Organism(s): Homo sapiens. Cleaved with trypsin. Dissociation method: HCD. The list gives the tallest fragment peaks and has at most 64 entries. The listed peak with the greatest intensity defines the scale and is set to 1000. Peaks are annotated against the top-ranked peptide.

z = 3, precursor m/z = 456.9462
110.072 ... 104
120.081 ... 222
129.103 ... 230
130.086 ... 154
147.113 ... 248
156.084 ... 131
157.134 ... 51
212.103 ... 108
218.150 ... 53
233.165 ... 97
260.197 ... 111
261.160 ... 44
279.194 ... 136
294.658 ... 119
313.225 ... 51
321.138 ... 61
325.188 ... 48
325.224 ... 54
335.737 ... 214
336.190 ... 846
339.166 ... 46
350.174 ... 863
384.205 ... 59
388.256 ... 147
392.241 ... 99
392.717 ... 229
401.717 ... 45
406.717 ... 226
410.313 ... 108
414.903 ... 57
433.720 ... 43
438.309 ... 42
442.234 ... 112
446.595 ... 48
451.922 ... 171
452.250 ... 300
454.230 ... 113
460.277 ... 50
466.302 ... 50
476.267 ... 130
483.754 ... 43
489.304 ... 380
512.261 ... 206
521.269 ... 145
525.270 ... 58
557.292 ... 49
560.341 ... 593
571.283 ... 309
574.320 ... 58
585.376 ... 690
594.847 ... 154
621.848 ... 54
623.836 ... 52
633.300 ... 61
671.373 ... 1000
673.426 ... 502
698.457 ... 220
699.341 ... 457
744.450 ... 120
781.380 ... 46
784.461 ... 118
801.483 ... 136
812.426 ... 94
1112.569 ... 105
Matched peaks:
- immonium F, 120.081
- y1-H2O, 129.103
- y1-NH3, 130.086
- y1, 147.113
- y2, 218.150
- a2, 233.165
- b2, 261.160
- internal IPN, 325.188
- internal KPV, 325.224
- y6²⁺, 336.190
- internal LKPV, 438.309
- internal PNIQ(+0.98), 454.230
- y4, 460.277
- internal PNIQ(+0.98)A, 525.270
- y5-NH3, 557.292
- y5, 574.320
- b5, 585.376
- y6, 671.373
- b6, 698.457
- y7, 784.461
Possible sequences:
- FLKPVIPNIQ(+0.98)AK (prob. 95%)
Mods: deamidation on Q10
Calculated monoisotopic mass: 1367.8177 Da
Precursor mass error: -0.7 ppm
Bond coverage: 7 of 11
From protein: Protocadherin beta-11 (PCDHB11, Q9Y5F2)
Organism: Homo sapiens
Neutral mass: 1367.817 Da
Order not fixed by the main ion series: F1-L2, K3-V5, I9-Q10